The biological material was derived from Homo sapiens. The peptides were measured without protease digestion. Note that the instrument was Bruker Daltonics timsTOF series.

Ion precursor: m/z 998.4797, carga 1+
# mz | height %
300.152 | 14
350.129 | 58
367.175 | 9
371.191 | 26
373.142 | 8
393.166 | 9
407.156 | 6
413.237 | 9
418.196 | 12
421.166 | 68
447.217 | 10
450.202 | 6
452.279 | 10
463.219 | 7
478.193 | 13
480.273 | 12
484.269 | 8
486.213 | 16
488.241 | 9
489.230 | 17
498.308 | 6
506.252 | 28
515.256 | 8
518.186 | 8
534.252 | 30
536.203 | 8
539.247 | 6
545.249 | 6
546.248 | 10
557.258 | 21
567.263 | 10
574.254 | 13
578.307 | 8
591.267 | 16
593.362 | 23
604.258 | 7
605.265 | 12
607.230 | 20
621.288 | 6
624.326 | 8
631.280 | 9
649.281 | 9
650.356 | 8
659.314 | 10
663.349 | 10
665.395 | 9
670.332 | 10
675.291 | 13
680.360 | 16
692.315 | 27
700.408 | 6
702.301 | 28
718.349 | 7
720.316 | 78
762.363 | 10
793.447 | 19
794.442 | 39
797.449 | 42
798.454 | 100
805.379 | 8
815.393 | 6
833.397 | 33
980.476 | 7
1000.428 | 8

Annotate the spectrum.
y5 at 578.307; b3 +AYD at 350.129; b4 +A at 421.166; b5 +I at 534.252; b6 +G at 591.267; b7 +E at 720.316; b8 +L at 833.397; y4-H2O at 447.217; b7-H2O at 702.301; b8-H2O at 815.393; a4 at 393.166; a5 at 506.252; a7 at 692.315; precursor-H2O at 980.476; internal-DAI at 300.152; internal-AIGE at 371.191; internal-IGEL at 413.237; internal-YDAI at 463.219

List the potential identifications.
AYDAIGELF - very high, 99%

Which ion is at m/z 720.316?
m/z 720.316: b7, the first 7 residues (AYDAIGE), charge 1+.

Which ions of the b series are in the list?
b3, b4, b5, b6, b7 and b8.

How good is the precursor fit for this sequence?
Computed m/z 998.4829, giving -3.2 ppm error.

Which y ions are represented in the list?
y5.